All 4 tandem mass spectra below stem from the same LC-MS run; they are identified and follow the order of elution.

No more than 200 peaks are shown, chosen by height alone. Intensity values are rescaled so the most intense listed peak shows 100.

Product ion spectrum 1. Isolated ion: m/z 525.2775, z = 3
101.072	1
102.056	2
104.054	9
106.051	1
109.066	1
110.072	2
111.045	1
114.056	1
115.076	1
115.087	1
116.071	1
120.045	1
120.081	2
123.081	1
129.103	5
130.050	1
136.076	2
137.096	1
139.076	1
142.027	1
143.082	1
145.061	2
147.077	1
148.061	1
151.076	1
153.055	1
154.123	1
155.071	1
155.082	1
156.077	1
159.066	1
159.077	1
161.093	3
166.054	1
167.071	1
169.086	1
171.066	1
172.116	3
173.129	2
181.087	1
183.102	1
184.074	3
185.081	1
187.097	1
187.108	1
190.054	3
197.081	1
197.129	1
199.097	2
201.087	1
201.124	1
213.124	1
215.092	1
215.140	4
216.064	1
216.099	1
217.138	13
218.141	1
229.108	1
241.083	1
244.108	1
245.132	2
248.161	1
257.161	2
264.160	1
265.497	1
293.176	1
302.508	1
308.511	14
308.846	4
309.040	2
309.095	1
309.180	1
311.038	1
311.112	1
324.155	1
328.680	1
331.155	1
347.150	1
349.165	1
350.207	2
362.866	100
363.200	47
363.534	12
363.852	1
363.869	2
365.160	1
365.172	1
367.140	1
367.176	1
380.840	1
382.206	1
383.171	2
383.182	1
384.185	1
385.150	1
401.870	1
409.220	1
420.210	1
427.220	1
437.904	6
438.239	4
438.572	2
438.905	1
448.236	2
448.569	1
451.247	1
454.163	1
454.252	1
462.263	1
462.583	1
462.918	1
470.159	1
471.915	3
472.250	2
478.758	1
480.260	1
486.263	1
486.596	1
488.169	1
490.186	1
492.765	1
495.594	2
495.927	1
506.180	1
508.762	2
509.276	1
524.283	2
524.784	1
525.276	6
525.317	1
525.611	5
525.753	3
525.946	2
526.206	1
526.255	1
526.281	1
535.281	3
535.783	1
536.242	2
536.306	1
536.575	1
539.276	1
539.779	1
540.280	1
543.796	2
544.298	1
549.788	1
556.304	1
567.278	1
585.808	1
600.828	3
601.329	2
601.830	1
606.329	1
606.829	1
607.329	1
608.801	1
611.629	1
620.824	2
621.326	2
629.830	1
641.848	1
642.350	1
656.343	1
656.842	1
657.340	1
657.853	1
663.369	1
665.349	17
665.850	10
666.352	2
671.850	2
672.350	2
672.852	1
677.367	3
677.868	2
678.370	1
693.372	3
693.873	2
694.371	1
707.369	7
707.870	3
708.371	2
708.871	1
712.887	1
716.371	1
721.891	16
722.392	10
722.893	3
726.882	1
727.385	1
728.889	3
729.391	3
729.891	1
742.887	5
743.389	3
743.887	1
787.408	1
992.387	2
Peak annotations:
m/z 161.093: y2 +AA
m/z 716.371: y7
m/z 536.306: y10^2 +RKA
m/z 600.828: y11^2 +E
m/z 665.349: y12^2 +E
m/z 721.891: y13^2 +L
m/z 245.132: b2 +ML
m/z 787.408: b6
m/z 671.850: b11^2
m/z 707.369: b12^2 +A
m/z 742.887: b13^2 +A
m/z 143.082: y2-H2O
m/z 656.343: y12-H2O^2
m/z 712.887: y13-H2O^2
m/z 217.138: a2
m/z 525.276: parent^3
m/z 101.072: Q immonium
m/z 102.056: E immonium
m/z 104.054: M immonium
m/z 218.141: a2 iso1
m/z 525.611: parent^3 iso1
m/z 525.946: parent^3 iso2
m/z 526.281: parent^3 iso3
m/z 601.329: y11^2 iso1
m/z 601.830: y11^2 iso2
m/z 656.842: y12-H2O^2 iso1
m/z 657.340: y12-H2O^2 iso2
m/z 665.850: y12^2 iso1
m/z 666.352: y12^2 iso2
m/z 672.350: b11^2 iso1
m/z 672.852: b11^2 iso2
m/z 707.870: b12^2 iso1
m/z 708.371: b12^2 iso2
m/z 708.871: b12^2 iso3
m/z 722.392: y13^2 iso1
m/z 722.893: y13^2 iso2
m/z 743.389: b13^2 iso1
m/z 743.887: b13^2 iso2
Peptide: MLEERKAARQEAAA - 0.90
Elemental formula: C64H112N22O22S; Bonds covered: 9 of 13; From protein: NADH dehydrogenase [ubiquinone] 1 beta subcomplex subunit 10 (Ndufb10, Q9DCS9); Precursor neutral mass: 1572.811 Da

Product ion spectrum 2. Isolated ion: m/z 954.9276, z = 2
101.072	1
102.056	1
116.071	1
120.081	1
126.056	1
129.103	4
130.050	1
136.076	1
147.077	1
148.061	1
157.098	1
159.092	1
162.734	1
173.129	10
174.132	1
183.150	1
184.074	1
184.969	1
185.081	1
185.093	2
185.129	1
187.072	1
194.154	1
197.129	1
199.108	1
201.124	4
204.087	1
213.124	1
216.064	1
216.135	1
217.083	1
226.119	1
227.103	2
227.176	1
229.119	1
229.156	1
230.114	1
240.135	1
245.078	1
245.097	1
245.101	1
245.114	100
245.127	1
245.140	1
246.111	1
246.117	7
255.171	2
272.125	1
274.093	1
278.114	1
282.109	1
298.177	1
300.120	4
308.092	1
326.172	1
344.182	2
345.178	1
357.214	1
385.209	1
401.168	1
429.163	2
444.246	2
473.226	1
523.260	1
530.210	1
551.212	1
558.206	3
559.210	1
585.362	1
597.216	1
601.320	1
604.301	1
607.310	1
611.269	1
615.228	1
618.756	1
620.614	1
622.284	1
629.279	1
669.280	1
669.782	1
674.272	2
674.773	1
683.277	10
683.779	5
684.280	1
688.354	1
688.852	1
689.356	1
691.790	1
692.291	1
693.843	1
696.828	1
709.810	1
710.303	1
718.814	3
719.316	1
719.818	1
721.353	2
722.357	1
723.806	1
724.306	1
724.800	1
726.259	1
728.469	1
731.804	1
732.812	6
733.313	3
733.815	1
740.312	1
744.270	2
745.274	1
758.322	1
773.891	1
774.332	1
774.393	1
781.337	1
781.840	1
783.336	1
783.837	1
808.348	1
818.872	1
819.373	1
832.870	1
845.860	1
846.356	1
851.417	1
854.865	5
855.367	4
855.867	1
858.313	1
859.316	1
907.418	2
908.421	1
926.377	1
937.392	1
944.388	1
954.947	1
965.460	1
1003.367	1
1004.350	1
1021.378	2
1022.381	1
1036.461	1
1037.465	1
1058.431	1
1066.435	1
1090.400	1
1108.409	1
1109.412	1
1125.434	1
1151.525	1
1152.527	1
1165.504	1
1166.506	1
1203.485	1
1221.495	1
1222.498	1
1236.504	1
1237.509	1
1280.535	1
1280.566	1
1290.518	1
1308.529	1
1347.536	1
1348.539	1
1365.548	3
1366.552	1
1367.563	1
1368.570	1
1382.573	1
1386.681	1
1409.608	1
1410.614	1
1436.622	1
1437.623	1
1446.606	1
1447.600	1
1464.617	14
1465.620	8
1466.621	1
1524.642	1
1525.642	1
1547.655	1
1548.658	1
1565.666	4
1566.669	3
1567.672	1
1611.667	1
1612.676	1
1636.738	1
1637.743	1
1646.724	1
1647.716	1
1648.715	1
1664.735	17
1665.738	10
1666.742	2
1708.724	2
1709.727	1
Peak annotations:
m/z 148.061: y1 +E
m/z 245.114: y2 +P
m/z 344.182: y3 +V
m/z 473.226: y4 +E
m/z 601.320: y5 +K
m/z 688.354: y6 +S
m/z 851.417: y7 +Y
m/z 965.460: y8 +N
m/z 1151.525: y10 +GE
m/z 1280.566: y11 +E
m/z 1409.608: y12 +E
m/z 1524.642: y13 +D
m/z 1611.667: y14 +S
m/z 1708.724: y15 +P
m/z 854.865: y15^2
m/z 201.124: b2 +SL
m/z 298.177: b3 +P
m/z 385.209: b4 +S
m/z 629.279: b6 +DE
m/z 758.322: b7 +E
m/z 944.388: b9 +GE
m/z 1058.431: b10 +N
m/z 1221.495: b11 +Y
m/z 1308.529: b12 +S
m/z 1436.622: b13 +K
m/z 718.814: b13^2
m/z 1565.666: b14 +E
m/z 783.336: b14^2
m/z 1664.735: b15 +V
m/z 832.870: b15^2
m/z 130.050: y1-H2O
m/z 227.103: y2-H2O
m/z 326.172: y3-H2O
m/z 845.860: y15-H2O^2
m/z 611.269: b6-H2O
m/z 740.312: b7-H2O
m/z 926.377: b9-H2O
m/z 1203.485: b11-H2O
m/z 1290.518: b12-H2O
m/z 709.810: b13-H2O^2
m/z 710.303: b13-NH3^2
m/z 1547.655: b14-H2O
m/z 774.332: b14-H2O^2
m/z 1646.724: b15-H2O
m/z 1647.716: b15-NH3
m/z 173.129: a2
m/z 357.214: a4
m/z 1280.535: a12
m/z 1636.738: a15
m/z 157.098: internal PS-CO
m/z 185.093: internal PS
m/z 187.072: internal EG
m/z 197.129: internal VP
m/z 216.135: internal SK
m/z 217.083: internal DE-CO
m/z 229.119: internal EV
m/z 245.078: internal DE
m/z 278.114: internal NY
m/z 282.109: internal PSD-H2O
m/z 300.120: internal PSD
m/z 345.178: internal SKE
m/z 429.163: internal PSDE
m/z 444.246: internal SKEV
m/z 558.206: internal PSDEE
m/z 615.228: internal PSDEEG
m/z 102.056: E immonium
m/z 136.076: Y immonium
m/z 174.132: a2 iso1
m/z 559.210: internal PSDEE iso1
m/z 689.356: y6 iso1
m/z 719.316: b13^2 iso1
m/z 719.818: b13^2 iso2
m/z 783.837: b14^2 iso1
m/z 846.356: y15-H2O^2 iso1
m/z 855.367: y15^2 iso1
m/z 855.867: y15^2 iso2
m/z 1152.527: y10 iso1
m/z 1222.498: b11 iso1
m/z 1410.614: y12 iso1
m/z 1437.623: b13 iso1
m/z 1525.642: y13 iso1
m/z 1548.658: b14-H2O iso1
m/z 1566.669: b14 iso1
m/z 1567.672: b14 iso2
m/z 1612.676: y14 iso1
m/z 1637.743: a15 iso1
m/z 1648.715: b15-NH3 iso1
m/z 1665.738: b15 iso1
m/z 1666.742: b15 iso2
m/z 1709.727: y15 iso1
Peptide: SLPSDEEGENYSKEVPE - 0.90
Elemental formula: C80H121N19O35; Bonds covered: 14 of 16; From protein: Proenkephalin-A (Penk, P22005); Precursor neutral mass: 1907.841 Da

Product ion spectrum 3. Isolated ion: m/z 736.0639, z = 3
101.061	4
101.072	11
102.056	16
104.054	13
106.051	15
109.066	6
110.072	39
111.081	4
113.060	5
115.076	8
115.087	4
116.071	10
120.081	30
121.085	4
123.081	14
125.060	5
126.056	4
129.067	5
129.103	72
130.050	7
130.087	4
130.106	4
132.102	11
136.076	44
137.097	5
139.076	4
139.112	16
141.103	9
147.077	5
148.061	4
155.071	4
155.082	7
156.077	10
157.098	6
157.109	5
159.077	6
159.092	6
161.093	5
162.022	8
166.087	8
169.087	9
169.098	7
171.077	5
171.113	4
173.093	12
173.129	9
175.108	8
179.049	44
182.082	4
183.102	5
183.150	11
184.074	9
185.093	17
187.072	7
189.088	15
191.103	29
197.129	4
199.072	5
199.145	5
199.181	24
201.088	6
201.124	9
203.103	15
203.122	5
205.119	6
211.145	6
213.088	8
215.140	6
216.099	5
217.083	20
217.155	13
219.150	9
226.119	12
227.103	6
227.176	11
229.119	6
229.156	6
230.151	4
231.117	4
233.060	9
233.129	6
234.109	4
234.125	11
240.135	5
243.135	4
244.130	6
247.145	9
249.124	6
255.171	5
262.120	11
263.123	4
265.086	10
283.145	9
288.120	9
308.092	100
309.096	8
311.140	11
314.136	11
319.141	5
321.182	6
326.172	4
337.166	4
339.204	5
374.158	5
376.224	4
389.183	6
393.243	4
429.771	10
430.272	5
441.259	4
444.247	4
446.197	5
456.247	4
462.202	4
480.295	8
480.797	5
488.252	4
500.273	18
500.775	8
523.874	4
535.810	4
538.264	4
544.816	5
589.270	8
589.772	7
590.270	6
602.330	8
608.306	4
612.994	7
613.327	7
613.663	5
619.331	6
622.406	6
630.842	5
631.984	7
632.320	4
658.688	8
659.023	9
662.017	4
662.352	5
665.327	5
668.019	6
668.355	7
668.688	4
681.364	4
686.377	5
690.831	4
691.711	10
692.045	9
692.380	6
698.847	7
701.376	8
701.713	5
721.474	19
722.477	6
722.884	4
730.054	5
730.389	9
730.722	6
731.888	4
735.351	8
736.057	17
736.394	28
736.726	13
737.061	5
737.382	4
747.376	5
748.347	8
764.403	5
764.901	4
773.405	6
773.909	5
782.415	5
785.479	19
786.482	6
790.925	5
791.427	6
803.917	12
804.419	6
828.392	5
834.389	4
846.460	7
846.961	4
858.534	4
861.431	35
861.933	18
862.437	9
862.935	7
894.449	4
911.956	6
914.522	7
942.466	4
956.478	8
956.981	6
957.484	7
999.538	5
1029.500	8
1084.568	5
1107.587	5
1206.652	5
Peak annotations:
m/z 106.051: y1 +S
m/z 205.119: y2 +V
m/z 622.406: b6
m/z 721.474: b7 +V
m/z 858.534: b8 +H
m/z 429.771: b8^2
m/z 480.295: b9^2 +T
m/z 544.816: b10^2 +E
m/z 602.330: b11^2 +D
m/z 630.842: b12^2 +G
m/z 681.364: b13^2 +T
m/z 731.888: b14^2 +T
m/z 782.415: b15^2 +T
m/z 846.460: b16^2 +K
m/z 535.810: b10-H2O^2
m/z 722.884: b14-H2O^2
m/z 773.405: b15-H2O^2
m/z 730.054: parent-H2O^3
m/z 730.389: parent-NH3^3
m/z 736.057: parent^3
m/z 102.056: E immonium
m/z 110.072: H immonium
m/z 120.081: F immonium
m/z 136.076: Y immonium
m/z 121.085: F immonium iso1
m/z 430.272: b8^2 iso1
m/z 480.797: b9^2 iso1
m/z 722.477: b7 iso1
m/z 730.722: parent-NH3^3 iso1
m/z 736.394: parent^3 iso1
m/z 736.726: parent^3 iso2
m/z 737.061: parent^3 iso3
m/z 773.909: b15-H2O^2 iso1
m/z 846.961: b16^2 iso1
Peptide: RPGLVVVHTEDGTTTKYFVS - 0.90
Elemental formula: C99H156N26O31; Bonds covered: 13 of 19; From protein: ATP synthase F(1) complex subunit delta, mitochondrial (Atp5f1d, Q9D3D9); Precursor neutral mass: 2205.170 Da

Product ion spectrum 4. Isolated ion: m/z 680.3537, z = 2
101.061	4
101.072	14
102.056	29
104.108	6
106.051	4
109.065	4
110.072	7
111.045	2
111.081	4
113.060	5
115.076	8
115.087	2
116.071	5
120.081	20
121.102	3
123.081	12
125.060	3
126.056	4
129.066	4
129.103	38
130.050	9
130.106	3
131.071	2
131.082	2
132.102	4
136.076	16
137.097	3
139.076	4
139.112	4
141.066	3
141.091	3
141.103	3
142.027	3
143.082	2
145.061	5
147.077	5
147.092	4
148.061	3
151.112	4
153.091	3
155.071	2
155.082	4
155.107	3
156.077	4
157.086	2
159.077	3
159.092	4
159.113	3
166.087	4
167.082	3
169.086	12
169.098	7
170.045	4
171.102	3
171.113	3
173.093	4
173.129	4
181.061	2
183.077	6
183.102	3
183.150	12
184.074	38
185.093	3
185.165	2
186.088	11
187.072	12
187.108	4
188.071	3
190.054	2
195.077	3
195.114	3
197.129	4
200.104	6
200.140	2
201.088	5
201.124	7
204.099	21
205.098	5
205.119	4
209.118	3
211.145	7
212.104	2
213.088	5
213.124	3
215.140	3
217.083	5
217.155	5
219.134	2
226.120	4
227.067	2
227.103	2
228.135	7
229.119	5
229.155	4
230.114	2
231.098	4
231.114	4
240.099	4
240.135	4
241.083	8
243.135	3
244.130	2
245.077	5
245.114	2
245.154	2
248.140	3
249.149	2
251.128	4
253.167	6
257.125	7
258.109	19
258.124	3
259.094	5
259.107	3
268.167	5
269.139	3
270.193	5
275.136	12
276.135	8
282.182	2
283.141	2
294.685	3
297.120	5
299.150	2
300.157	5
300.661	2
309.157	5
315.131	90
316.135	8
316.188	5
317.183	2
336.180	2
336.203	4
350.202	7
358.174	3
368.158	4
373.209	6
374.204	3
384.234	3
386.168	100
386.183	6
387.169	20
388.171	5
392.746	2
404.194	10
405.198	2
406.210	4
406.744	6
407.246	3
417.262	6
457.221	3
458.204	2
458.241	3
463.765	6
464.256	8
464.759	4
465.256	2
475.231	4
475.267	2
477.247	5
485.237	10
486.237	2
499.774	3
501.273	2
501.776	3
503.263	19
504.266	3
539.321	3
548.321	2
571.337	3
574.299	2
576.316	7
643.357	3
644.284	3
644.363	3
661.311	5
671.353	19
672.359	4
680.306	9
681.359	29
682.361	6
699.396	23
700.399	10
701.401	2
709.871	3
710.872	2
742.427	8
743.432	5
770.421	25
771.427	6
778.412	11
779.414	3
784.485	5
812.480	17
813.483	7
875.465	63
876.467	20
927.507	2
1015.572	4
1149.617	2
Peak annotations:
m/z 106.051: y1 +S
m/z 205.119: y2 +V
m/z 373.209: y4 +PA
m/z 778.412: y8
m/z 875.465: y9 +P
m/z 130.050: b1 +(+42.01)-S
m/z 201.088: b2 +A
m/z 258.109: b3 +G
m/z 315.131: b4 +G
m/z 386.168: b5 +A
m/z 485.237: b6 +V
m/z 187.108: y2-H2O
m/z 183.077: b2-H2O
m/z 240.099: b3-H2O
m/z 297.120: b4-H2O
m/z 368.158: b5-H2O
m/z 102.056: a1
m/z 173.093: a2
m/z 230.114: a3
m/z 358.174: a5
m/z 186.088: internal AGG
m/z 228.135: internal GAV
m/z 257.125: internal AGGA
m/z 268.167: internal AVP
m/z 283.141: internal NPA
m/z 309.157: internal PPN
m/z 406.210: internal PPPN
m/z 477.247: internal PPNPA
m/z 503.263: internal PPPPN
m/z 574.299: internal PPPNPA
m/z 576.316: internal PPNPAV
m/z 316.135: b4 iso1
m/z 387.169: b5 iso1
m/z 388.171: b5 iso2
m/z 486.237: b6 iso1
m/z 504.266: internal PPPPN iso1
m/z 779.414: y8 iso1
m/z 876.467: y9 iso1
Peptide: (+42.01)-SAGGAVPPPPNPAVS - 0.99
Elemental formula: C60H94N16O20; Bonds covered: 10 of 14; From protein: Protein MAL2 (Mal2, Q8BI08); Precursor neutral mass: 1358.693 Da

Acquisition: Taxon: Mus musculus. Heat-stabilized tissue extracted with 0.5% acetic acid or 6 M urea, 10 kDa MWCO filtration, C8 StageTips, no reduction/alkylation; nano-LC C18 160 min gradient on Q Exactive/QE HF, top6 HCD DDA. Sample details: material: brain; strain: C57BL/KS; genotype: Lepr db/+; health: lean control; time: age 15 weeks. Protease digestion: not performed. Fragmentation used: HCD.